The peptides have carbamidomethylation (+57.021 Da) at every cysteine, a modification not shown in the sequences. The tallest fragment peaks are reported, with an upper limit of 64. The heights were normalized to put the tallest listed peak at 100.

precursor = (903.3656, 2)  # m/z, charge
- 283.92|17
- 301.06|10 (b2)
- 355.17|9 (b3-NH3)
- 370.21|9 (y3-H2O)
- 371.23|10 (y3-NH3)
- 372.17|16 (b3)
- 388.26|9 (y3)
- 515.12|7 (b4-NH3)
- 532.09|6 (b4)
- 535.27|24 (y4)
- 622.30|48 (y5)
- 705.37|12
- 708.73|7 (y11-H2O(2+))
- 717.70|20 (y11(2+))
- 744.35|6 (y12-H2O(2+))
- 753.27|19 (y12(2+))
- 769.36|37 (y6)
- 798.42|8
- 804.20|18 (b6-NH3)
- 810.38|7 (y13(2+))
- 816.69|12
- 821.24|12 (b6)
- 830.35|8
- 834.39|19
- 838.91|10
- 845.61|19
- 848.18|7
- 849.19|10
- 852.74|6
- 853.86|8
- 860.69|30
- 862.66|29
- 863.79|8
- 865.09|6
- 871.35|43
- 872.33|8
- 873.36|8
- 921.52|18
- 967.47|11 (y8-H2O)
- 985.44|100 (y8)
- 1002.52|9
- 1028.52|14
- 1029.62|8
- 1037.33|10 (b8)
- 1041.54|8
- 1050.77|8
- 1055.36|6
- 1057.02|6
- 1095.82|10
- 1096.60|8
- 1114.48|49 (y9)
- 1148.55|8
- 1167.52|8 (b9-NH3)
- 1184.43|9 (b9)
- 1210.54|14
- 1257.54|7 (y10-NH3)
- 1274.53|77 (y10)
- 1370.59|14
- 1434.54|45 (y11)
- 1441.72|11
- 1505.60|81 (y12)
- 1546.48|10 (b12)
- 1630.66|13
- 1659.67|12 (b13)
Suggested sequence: WNACCESEM[+15.9949]SFQLK
Confidence: almost certain
Other candidates: n/a
Mods: oxidation on M9; Elemental formula: C75H112N20O26S3; Monoisotopic mass: 1804.7219 Da; Order not fixed by the main ion series: S7-E8

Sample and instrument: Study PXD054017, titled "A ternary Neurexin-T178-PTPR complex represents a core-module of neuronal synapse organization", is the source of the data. Species in the dataset: Mus musculus and Rattus norvegicus. Sample conditions: material: brain membrane fraction; treatment: affinity purification with anti-NRX1-3; method: Orbitrap Elite, CID top10. The peptides come from proteins digested with trypsin. For these spectra the fragmentation method was CID. Expect fragment mass errors of up to 0.5 m/z.